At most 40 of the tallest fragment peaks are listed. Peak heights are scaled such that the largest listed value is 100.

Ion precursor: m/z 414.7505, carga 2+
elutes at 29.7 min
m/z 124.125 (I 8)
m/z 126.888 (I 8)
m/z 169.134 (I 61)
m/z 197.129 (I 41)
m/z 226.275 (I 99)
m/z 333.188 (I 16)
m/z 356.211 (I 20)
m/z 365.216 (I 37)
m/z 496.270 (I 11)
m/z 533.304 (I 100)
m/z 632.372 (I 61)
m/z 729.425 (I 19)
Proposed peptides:
#1 VPVTVASR 99%
Mods: none | Chemical formula: C36H65N11O11 | Error: -0.1 ppm | Share of listed intensity explained: 74% | Backbone bonds with an ion: 4 of 7 | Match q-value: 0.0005 | Protein match: RNA 3'-terminal-phosphate cyclase (ATP) (CHLRE_01g053288v5, A0A2K3E872) | Measured neutral mass: 827.486 Da | Order not shown by the fragments: T4-V5, A6-R8
Assignments:
- y5, 533.304
- a2, 169.134
- y6, 632.372
- b2, 197.129
- y7++, 365.216
- y7-H2O++, 356.211
- y7, 729.425
- y3, 333.188

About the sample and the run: Species listed for the study: Synechocystis sp. PCC 6803 and Chlamydomonas reinhardtii. Digest: trypsin. Fragment ions were generated by HCD.